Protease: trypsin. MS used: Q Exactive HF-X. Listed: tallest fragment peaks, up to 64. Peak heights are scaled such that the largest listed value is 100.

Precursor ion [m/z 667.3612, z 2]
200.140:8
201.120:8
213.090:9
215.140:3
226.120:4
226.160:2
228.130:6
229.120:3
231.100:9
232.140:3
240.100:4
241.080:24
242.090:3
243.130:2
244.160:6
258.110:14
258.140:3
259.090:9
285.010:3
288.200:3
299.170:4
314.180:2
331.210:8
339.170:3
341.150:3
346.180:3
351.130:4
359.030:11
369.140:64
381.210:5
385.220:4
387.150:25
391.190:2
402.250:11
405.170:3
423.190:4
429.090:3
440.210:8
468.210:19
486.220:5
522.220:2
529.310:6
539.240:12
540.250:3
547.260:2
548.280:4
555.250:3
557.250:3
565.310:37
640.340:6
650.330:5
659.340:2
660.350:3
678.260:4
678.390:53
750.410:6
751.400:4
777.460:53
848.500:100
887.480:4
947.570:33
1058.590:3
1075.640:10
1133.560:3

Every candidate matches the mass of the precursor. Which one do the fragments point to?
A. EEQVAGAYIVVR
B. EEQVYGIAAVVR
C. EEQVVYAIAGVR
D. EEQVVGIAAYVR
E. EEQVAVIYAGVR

E, peptide EEQVAVIYAGVR. Looking at matched b and y ions, we get 8 for A, 6 for B, 8 for C, 6 for D and 12 for E.

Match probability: 99%
Assignments: {"a2": 231.10, "internal-EQ-H2O": 240.10, "b2-H2O": 241.08, "internal-EQ": 258.11, "b2": 259.09, "internal-QVA": 299.17, "y3-NH3": 314.18, "y3": 331.21, "b3-H2O": 369.14, "y4-NH3": 385.22, "b3": 387.15, "y4": 402.25, "b4-H2O": 468.21, "b4": 486.22, "b5-H2O": 539.24, "y5-NH3": 548.28, "b5": 557.25, "y5": 565.31, "y6": 678.39, "b7-H2O": 751.40, "y7": 777.46, "y8": 848.50, "y9": 947.57, "y10-NH3": 1058.59, "y10": 1075.64}